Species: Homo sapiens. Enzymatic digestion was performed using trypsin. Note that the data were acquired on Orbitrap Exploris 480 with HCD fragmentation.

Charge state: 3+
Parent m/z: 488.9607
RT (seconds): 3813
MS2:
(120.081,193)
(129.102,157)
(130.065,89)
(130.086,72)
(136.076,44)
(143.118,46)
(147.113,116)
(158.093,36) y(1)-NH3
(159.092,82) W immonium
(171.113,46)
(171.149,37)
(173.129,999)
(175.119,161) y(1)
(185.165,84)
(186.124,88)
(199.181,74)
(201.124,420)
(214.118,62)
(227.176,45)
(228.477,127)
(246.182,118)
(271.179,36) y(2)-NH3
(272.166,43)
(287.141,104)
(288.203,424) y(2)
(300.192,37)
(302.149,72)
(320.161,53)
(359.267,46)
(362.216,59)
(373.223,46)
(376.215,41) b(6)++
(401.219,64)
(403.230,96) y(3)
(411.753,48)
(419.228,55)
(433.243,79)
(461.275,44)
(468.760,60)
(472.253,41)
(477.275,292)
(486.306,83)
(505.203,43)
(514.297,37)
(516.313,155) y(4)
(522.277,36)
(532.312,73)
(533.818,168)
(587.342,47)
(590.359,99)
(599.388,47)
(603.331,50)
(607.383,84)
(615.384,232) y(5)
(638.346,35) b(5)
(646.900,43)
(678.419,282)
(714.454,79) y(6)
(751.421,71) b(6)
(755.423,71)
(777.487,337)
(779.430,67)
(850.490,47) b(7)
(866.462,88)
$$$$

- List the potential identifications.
  KVHWSLVVIDLR (prob. 0.99)
Another precursor seems to contribute: SLVATFIVK, charge 2, m/z 489.30; its peaks: y(1) 147.11, b(2) 201.12, y(2) 246.18, b(3) 300.19, y(3) 359.27, y(5) 607.38, y(6) 678.42, y(7) 777.49